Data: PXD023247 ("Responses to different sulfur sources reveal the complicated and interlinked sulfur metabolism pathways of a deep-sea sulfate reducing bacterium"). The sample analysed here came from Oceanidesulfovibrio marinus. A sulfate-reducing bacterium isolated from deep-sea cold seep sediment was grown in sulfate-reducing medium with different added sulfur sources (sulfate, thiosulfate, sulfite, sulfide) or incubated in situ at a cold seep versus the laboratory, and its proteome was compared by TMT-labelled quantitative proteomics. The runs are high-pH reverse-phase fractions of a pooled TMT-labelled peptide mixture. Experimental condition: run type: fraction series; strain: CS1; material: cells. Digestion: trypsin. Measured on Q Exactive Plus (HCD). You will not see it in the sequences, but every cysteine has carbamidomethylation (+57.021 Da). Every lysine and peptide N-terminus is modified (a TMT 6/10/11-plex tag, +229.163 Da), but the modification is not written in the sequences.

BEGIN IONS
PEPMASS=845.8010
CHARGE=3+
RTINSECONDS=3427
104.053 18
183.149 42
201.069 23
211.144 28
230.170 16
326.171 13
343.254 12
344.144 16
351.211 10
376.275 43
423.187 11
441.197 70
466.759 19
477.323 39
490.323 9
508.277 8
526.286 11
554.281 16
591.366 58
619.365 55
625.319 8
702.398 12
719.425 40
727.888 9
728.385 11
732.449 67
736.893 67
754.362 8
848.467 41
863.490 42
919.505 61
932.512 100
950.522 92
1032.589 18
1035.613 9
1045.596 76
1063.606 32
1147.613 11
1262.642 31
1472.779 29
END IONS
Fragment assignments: 932.512 b6-18 | 950.522 b6 | 1045.596 b7-18 | 441.197 internal PLN[Deamidated]D | 736.893 y11(2+) | 732.449 b4 | 919.505 y6 | 591.366 y3 | 619.365 b3 | 376.275 y1 | 863.490 b5 | 183.149 internal IP-28 | 848.467 y5 | 719.425 y4 | 477.323 y2 | 1063.606 b7 | 1262.642 y9 | 1472.779 y11 | 211.144 internal IP | 104.053 immonium M | 1032.589 y7 | 554.281 internal PLN[Deamidated]DI | 344.144 internal LN[Deamidated]D | 230.170 tag ion | 326.171 internal PLN[Deamidated] | 702.398 y4-17 | 343.254 b1 | 1147.613 y8 | 728.385 y11-17(2+) | 351.211 y4-18(2+) | 1035.613 a7 | 727.888 y11-18(2+) | 490.323 b2 | 625.319 internal PLN[Deamidated]DIA
Candidate: LFEIMSIPLN[Deamidated]DIAEQNTK
ID confidence: 98%
Molecular formula: C108[13C]8H189N23[15N]2O35S
Explained intensity: 94%
Backbone bonds with an ion: 16 of 17
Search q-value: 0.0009
Protein match: Glycine betaine/L-proline ABC transporter substrate-binding protein ProX (proX, A0A6P1ZF96)
Species: Oceanidesulfovibrio marinus
Neutral mass: 2534.381 Da
Order taken from the database: P8-L9